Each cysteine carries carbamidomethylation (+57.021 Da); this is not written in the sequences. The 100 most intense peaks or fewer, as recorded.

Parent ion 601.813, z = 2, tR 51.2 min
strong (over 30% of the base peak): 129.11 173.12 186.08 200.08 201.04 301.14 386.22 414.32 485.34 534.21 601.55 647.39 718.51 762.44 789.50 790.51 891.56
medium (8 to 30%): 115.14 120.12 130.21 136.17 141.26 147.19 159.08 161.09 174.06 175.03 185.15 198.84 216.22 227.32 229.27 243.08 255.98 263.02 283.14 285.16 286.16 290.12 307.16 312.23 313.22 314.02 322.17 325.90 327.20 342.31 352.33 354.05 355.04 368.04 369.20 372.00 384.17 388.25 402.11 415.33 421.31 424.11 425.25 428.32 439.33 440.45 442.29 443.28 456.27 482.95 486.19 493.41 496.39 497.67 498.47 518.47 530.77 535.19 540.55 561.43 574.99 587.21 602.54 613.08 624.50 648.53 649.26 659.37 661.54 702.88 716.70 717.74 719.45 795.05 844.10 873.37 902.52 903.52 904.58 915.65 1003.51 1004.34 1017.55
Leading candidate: AGGDIAALGGICK
Chance of being right: 0.99
Modifications: only the fixed ones; Elemental formula: C50H87N15O17S; Calculated mass: 1201.6125 Da; Matched intensity: 37%; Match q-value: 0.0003
Ions assigned:
- y1, 147.19
- y2, 307.16
- y5, 534.21
- y6, 647.39
- y7, 718.51
- y8, 789.50
- y9, 902.52
- y10, 1017.55
- b2, 129.11
- b3, 186.08
- b4, 301.14
- b5, 414.32
- b6, 485.34
- y2-NH3, 290.12
- b4-H2O, 283.14
- a5, 386.22
- b5 iso1, 415.33
- b6 iso1, 486.19
- y5 iso1, 535.19
- y6 iso1, 648.53
- y7 iso1, 719.45
- y8 iso1, 790.51

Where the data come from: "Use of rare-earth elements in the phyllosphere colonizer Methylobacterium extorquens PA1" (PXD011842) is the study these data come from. Organism of origin: Methylorubrum extorquens PA1. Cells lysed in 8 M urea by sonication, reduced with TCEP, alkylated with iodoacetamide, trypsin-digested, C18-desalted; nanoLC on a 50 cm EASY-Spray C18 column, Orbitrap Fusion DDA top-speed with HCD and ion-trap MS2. The sample: strain: PA1; material: bacterial cells. Digestion protease: trypsin. Spectra were acquired by HCD fragmentation; the instrument was Orbitrap Fusion. Fragments were measured at unit resolution, so match them within 0.5 m/z.